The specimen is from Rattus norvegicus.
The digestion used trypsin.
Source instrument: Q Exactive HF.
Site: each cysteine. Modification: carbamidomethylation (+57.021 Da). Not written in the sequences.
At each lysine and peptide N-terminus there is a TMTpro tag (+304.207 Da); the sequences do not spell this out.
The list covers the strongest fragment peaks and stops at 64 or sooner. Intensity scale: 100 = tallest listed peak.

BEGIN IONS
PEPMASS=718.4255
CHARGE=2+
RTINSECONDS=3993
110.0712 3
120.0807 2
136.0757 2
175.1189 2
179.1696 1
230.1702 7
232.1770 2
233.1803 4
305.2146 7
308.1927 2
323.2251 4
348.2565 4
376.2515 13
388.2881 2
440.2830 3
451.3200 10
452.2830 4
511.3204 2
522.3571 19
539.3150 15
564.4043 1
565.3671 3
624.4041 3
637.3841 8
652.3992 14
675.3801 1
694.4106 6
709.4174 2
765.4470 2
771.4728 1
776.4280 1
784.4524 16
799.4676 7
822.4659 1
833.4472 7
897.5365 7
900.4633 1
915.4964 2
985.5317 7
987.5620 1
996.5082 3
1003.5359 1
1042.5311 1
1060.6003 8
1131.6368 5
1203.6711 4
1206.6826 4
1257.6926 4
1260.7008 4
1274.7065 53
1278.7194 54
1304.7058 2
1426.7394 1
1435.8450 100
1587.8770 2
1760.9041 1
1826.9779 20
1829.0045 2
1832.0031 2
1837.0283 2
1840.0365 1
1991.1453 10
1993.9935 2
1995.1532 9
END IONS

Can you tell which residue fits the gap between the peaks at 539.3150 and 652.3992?
The match is leucine or isoleucine (L/I): gap 113.0842, residue mass 113.0841.

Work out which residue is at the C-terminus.
Lysine, i.e. K.

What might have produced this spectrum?
1. AYIFDAK (0.99)

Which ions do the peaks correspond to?
120.0807: immonium F | 136.0757: immonium Y | 305.2146: cleaved tag | 348.2565: a1 | 376.2515: b1 | 451.3200: y1 | 511.3204: a2 | 522.3571: y2 | 539.3150: b2 | 624.4041: a3 | 637.3841: y3 | 652.3992: b3 | 709.4174: prec-H2O^2 | 771.4728: a4 | 784.4524: y4 | 799.4676: b4 | 897.5365: y5 | 985.5317: b6 | 1060.6003: y6 | 1435.8450: prec

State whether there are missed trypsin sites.
None.

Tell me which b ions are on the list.
b1, b2, b3, b4 and b6.